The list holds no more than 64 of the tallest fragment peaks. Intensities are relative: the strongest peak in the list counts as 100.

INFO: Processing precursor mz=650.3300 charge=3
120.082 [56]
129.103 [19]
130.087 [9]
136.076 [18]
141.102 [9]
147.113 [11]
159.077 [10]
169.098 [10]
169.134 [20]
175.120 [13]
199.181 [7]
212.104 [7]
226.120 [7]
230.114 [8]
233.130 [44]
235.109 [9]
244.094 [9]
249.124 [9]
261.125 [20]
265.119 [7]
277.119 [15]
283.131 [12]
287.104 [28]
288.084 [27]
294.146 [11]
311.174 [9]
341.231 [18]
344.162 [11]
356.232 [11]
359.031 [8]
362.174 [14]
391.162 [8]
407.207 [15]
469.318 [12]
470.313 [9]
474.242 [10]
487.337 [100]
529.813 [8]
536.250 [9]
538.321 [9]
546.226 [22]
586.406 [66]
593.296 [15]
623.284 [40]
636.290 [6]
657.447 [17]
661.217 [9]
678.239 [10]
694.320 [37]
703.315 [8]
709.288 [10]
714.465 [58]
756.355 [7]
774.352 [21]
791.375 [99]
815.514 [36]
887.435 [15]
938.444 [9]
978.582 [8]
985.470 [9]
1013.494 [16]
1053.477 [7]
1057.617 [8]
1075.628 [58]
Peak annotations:
| m/z | ion |
|---|---|
| 487.337 | y5 |
| 586.406 | y6 |
| 657.447 | y7 |
| 714.465 | y8 |
| 815.514 | y9 |
| 978.582 | y10 |
| 1075.628 | y11 |
| 538.321 | y11^2 |
| 288.084 | b3 |
| 678.239 | b6 |
| 470.313 | y5-NH3 |
| 1057.617 | y11-H2O |
| 529.813 | y11-NH3^2 |
| 661.217 | b6-NH3 |
| 311.174 | internal NPV |
| 356.232 | internal GAVK |
| 362.174 | internal PYT |
| 120.082 | Imm-F |
| 136.076 | Imm-Y |
Call: DGDFENPVPYTGAVKVGAI
Match probability: 90%
Elemental formula: C88H133N21O29
Share of listed intensity explained: 43%
Bond coverage: 9 of 18
Protein match: Endoplasmic reticulum resident protein 29 (ERP29, P30040)
Position in protein: 123-141
Organism: Homo sapiens

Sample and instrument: The analysed material came from Homo sapiens. Fragmentation = HCD.